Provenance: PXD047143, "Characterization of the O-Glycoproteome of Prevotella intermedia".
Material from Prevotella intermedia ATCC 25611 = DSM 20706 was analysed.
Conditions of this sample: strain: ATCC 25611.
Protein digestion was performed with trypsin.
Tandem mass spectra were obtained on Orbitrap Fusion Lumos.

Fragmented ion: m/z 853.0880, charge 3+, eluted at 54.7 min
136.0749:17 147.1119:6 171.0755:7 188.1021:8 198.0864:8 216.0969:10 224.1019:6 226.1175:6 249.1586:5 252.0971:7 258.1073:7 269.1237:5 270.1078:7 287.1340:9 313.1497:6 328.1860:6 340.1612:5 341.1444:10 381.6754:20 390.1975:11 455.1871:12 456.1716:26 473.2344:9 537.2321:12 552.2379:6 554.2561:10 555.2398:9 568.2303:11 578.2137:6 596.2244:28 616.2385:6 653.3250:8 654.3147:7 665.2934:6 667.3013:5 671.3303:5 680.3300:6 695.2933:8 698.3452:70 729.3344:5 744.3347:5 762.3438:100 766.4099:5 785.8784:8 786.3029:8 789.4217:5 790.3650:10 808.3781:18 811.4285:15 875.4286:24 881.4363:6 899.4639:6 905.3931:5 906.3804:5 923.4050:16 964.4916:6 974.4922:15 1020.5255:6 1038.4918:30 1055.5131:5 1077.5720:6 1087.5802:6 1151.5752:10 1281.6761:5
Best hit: QSAADVVLDITPTAIYLPQM(+15.99)GGEK and an aluminium ion in place of three protons (+23.958 Da), position not fixed by the fragments - probable, 90%
Precursor neutral mass: 2556.242 Da
Marked peaks:
136.0749 17 imm Y
147.1119 6 y1
171.0755 7 ?
188.1021 8 a2
198.0864 8 b2-H2O
216.0969 10 b2
224.1019 6 ?
226.1175 6 PQ internal
249.1586 5 ?
252.0971 7 ?
258.1073 7 ?
269.1237 5 y5²⁺
270.1078 7 b3-NH3
287.1340 9 b3
313.1497 6 ?
328.1860 6 VLD internal
340.1612 5 b4-H2O
341.1444 10 b4-NH3
381.6754 20 y7²⁺
390.1975 11 y4
455.1871 12 ?
456.1716 26 ?
473.2344 9 y5-CH4SO
537.2321 12 y5
552.2379 6 ?
554.2561 10 ?
555.2398 9 ?
568.2303 11 a6
578.2137 6 b6-H2O
596.2244 28 b6
616.2385 6 PQM(+15.99)GGE internal
653.3250 8 y12-H2O²⁺
654.3147 7 ?
665.2934 6 y6
667.3013 5 a7
671.3303 5 ?
680.3300 6 ?
695.2933 8 b7
698.3452 70 y7-CH4SO
729.3344 5 ?
744.3347 5 y7-H2O
762.3438 100 y7
766.4099 5 ?
785.8784 8 ?
786.3029 8 ?
789.4217 5 ?
790.3650 10 b8-H2O
808.3781 18 b8
811.4285 15 y8-CH4SO
875.4286 24 y8
881.4363 6 ?
899.4639 6 ?
905.3931 5 b9-H2O
906.3804 5 b9-NH3
923.4050 16 b9
964.4916 6 ?
974.4922 15 y9-CH4SO
1020.5255 6 ?
1038.4918 30 y9
1055.5131 5 ?
1077.5720 6 ?
1087.5802 6 y10-CH4SO
1151.5752 10 y10
1281.6761 5 ?